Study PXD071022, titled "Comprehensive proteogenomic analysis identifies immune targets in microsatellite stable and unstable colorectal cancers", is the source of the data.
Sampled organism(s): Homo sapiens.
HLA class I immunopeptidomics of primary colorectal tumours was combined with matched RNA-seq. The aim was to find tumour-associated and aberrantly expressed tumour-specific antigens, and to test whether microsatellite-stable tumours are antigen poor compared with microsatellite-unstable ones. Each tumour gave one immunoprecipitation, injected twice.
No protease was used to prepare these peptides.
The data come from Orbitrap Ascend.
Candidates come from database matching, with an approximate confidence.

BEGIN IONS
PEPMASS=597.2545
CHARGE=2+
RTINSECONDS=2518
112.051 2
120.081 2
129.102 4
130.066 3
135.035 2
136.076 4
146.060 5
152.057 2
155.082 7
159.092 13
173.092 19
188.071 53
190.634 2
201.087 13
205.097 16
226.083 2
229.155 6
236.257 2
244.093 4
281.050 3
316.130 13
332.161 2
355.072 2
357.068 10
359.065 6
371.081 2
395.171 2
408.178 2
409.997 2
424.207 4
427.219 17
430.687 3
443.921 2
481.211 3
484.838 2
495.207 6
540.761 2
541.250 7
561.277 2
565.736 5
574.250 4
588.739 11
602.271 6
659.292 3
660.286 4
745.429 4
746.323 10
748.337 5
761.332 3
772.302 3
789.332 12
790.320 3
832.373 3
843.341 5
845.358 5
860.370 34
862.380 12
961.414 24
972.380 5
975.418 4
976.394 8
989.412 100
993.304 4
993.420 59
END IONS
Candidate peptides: {"AEMNRGSNEW": "almost certain"}
Molecular formula: C48H72N16O18S; Mass error: +1.1 ppm; Cleavages seen: 8 of 9; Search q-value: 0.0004; Protein's organism: Homo sapiens; Precursor neutral mass: 1192.494 Da; Residues the ladder does not order: A1-E2
Fragment matches: 989.412 -> b(9); 993.420 -> y(8); 860.370 -> b(8); 961.414 -> a(9); 173.092 -> a(2); 205.097 -> y(1); 316.130 -> y(2)-H2O; 201.087 -> b(2); 159.092 -> imm W; 862.380 -> y(7); 588.739 -> precursor-NH3^2; 746.323 -> b(7); 976.394 -> y(8)-NH3; 602.271 -> b(5); 495.207 -> b(9)^2; 845.358 -> y(7)-NH3; 972.380 -> b(9)-NH3; 748.337 -> y(6); 843.341 -> b(8)-NH3; 244.093 -> internal NE; 975.418 -> y(8)-H2O; 832.373 -> a(8); 659.292 -> b(6); 430.687 -> b(8)^2; 226.083 -> internal NE-H2O